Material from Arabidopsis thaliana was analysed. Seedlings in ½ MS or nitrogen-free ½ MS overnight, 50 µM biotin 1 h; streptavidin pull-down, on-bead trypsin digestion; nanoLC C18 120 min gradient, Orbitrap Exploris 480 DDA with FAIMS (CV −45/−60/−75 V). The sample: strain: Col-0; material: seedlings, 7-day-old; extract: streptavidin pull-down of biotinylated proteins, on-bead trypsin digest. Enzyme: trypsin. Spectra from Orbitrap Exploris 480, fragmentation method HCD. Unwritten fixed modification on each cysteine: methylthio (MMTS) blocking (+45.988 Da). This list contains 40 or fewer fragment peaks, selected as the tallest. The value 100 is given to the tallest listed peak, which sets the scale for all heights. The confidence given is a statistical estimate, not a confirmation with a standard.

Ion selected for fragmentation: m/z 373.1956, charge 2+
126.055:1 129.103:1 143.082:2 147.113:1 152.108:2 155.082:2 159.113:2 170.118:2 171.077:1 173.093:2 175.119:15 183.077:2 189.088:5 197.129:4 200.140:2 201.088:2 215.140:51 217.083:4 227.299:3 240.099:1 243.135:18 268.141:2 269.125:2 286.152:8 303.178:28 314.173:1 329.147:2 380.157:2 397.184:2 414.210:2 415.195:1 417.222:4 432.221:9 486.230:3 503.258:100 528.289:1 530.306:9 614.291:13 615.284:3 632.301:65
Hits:
  LEAGEAR [moderate, 65%]
  LEAEGAR [very low, 30%]
The order of two neighbouring residues is in doubt.
Observed mass: 744.377 Da
Ion assignments, taking the likeliest candidate: 173.093 int. EA-CO; 175.119 y1; 183.077 int. EA-H2O; 201.088 int. EA; 215.140 a2; 243.135 b2; 314.173 b3; 329.147 int. AGEA; 414.210 y4-H2O; 415.195 y4-NH3; 432.221 y4; 486.230 y5-NH3; 503.258 y5; 614.291 y6-H2O; 632.301 y6